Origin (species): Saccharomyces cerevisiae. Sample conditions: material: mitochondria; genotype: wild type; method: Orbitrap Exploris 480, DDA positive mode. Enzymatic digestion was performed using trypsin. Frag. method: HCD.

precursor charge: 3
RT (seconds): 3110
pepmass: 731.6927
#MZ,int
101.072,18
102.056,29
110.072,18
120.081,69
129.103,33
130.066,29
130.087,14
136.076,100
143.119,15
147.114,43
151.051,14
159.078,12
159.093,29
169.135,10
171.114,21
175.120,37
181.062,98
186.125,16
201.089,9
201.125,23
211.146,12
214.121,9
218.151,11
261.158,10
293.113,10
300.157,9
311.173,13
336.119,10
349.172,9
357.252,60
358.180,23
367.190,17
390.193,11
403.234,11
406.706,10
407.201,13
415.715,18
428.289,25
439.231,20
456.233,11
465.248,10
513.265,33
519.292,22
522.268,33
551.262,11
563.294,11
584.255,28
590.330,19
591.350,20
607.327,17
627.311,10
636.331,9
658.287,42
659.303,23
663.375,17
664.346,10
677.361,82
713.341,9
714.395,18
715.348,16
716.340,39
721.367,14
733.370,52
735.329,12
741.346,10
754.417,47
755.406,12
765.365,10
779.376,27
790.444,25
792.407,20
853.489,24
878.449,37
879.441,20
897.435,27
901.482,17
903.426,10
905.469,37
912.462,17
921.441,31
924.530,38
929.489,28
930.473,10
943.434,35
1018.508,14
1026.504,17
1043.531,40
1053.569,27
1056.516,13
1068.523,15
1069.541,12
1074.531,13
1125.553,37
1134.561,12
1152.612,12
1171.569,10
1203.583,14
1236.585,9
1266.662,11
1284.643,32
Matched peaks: 136.08 imm. Y; 677.36 y7; 120.08 imm. F; 1125.55 b12; 175.12 y1; 905.47 y9; 921.44 b10; 102.06 imm. E; 790.44 y8; 519.29 y5; 792.41 b9; 590.33 y6; 110.07 imm. H; 607.33 b6; 1068.52 b11; 721.37 b8; 563.29 y11^2; 903.43 b10-H2O; 664.35 b7; 336.12 int GYD; 765.37 y15^2; 214.12 int VGG; 300.16 int EGI
Suggested sequence: AHEGIVGGAEFGYDISAGSISR, firm
PTMs: none | Precursor mass error: +2.9 ppm | Protein: Non-selective voltage-gated ion channel 1 (POR1, P04840) | Position in protein: 143-164 | Neutral mass: 2192.056 Da | Cleavage: one end was not made by the enzyme | Order not fixed by the main ion series: A1-V6, G18-S21